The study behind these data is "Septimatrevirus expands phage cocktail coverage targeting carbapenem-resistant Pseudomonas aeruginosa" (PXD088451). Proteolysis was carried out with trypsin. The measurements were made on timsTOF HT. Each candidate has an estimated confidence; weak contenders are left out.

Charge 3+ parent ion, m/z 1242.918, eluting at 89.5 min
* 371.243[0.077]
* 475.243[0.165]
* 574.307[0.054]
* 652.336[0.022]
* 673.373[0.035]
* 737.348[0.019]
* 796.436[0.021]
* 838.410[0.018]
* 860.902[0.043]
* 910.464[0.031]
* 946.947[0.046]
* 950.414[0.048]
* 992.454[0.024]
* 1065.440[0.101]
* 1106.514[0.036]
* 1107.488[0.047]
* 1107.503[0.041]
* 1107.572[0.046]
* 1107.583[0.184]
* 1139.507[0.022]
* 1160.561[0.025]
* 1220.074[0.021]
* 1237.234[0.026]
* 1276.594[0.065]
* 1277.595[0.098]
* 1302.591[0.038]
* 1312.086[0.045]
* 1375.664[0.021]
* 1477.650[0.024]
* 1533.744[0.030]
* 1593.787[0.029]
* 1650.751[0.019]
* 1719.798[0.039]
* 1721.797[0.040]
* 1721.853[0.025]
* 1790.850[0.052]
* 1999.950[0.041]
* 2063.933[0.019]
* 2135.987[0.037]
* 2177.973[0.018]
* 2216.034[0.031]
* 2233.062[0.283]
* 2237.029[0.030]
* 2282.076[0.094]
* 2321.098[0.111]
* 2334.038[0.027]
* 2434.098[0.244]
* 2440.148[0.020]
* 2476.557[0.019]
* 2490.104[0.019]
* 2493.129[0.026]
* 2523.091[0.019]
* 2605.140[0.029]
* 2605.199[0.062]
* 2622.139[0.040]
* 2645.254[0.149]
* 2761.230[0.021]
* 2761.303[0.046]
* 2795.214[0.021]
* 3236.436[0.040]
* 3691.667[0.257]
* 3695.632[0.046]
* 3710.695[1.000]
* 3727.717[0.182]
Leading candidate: QAVADALWAAHN(-17.03)GGTPWDYGATNNGVPVDGPNGVPVR (prob. 15%); or QAVADALWAAHNGGTPWDYGATN(-17.03)NGVPVDGPNGVPVR (prob. 10%); or Q(-17.03)AVADALWAAHNGGTPWDYGATNNGVPVDGPNGVPVR (prob. 5%)
Precursor neutral mass: 3725.732 Da
Ions assigned (first sequence):
* 371.243[0.077] y3
* 475.243[0.165] ?
* 574.307[0.054] ?
* 652.336[0.022] b7-NH3
* 673.373[0.035] ?
* 737.348[0.019] ?
* 796.436[0.021] ?
* 838.410[0.018] b8-NH3
* 860.902[0.043] ?
* 910.464[0.031] y9
* 946.947[0.046] ?
* 950.414[0.048] ?
* 992.454[0.024] ?
* 1065.440[0.101] ?
* 1106.514[0.036] ?
* 1107.488[0.047] ?
* 1107.503[0.041] ?
* 1107.572[0.046] ?
* 1107.583[0.184] ?
* 1139.507[0.022] ?
* 1160.561[0.025] ?
* 1220.074[0.021] y24++
* 1237.234[0.026] p-NH3+++
* 1276.594[0.065] ?
* 1277.595[0.098] ?
* 1302.591[0.038] b26-NH3++
* 1312.086[0.045] ?
* 1375.664[0.021] ?
* 1477.650[0.024] ?
* 1533.744[0.030] ?
* 1593.787[0.029] ?
* 1650.751[0.019] ?
* 1719.798[0.039] ?
* 1721.797[0.040] ?
* 1721.853[0.025] ?
* 1790.850[0.052] y36-H2O++
* 1999.950[0.041] ?
* 2063.933[0.019] ?
* 2135.987[0.037] b21
* 2177.973[0.018] ?
* 2216.034[0.031] ?
* 2233.062[0.283] ?
* 2237.029[0.030] b22
* 2282.076[0.094] ?
* 2321.098[0.111] ?
* 2334.038[0.027] b23-NH3
* 2434.098[0.244] ?
* 2440.148[0.020] ?
* 2476.557[0.019] ?
* 2490.104[0.019] ?
* 2493.129[0.026] ?
* 2523.091[0.019] ?
* 2605.140[0.029] ?
* 2605.199[0.062] ?
* 2622.139[0.040] ?
* 2645.254[0.149] ?
* 2761.230[0.021] ?
* 2761.303[0.046] ?
* 2795.214[0.021] ?
* 3236.436[0.040] ?
* 3691.667[0.257] ?
* 3695.632[0.046] ?
* 3710.695[1.000] ?
* 3727.717[0.182] ?